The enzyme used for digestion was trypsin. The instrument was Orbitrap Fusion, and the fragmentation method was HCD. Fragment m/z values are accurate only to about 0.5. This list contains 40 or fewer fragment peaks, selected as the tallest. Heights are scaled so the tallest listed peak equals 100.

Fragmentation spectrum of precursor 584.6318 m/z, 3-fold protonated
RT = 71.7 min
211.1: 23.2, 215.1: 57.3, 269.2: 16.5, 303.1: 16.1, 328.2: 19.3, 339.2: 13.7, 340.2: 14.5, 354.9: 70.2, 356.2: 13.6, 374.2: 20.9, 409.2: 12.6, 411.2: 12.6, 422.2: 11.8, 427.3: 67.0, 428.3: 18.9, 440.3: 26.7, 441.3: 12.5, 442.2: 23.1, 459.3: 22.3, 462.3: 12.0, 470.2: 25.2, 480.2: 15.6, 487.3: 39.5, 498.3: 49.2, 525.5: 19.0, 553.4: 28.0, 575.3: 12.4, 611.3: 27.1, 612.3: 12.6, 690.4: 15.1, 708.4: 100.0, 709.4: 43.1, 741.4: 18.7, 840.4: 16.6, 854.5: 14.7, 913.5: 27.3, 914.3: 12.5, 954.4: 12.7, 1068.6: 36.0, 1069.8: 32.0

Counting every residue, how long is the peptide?
It has 17 residues.

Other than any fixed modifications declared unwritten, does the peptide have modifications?
No, none to report.

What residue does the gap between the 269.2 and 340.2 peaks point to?
They sit 71.0 apart, and that matches alanine (A) (residue mass 71.0).

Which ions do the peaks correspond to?
708.4 is y(7); 354.9 is y(7)++; 498.3 is y(5); 709.4 is y(7) 13C; 487.3 is b(5); 913.5 is b(9); 611.3 is y(6); 470.2 is b(5)-NH3; 374.2 is b(4); 269.2 is y(2); 303.1 is b(3); 480.2 is y(5)-H2O; 340.2 is y(3); 356.2 is b(4)-H2O; 954.4 is y(9); 411.2 is y(8)-H2O++; 612.3 is y(6) 13C; 914.3 is b(9) 13C; 441.3 is y(4)

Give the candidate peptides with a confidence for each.
  MGNALPLTDMPLGTAIH, firm, 99%

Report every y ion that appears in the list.
y2, y3, y4, y5, y6, y7 and y9.

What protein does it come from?
Large ribosomal subunit protein uL2cz/uL2cy (rpl2-A, P56791), residues 124 to 140 (shared; other genes: 1).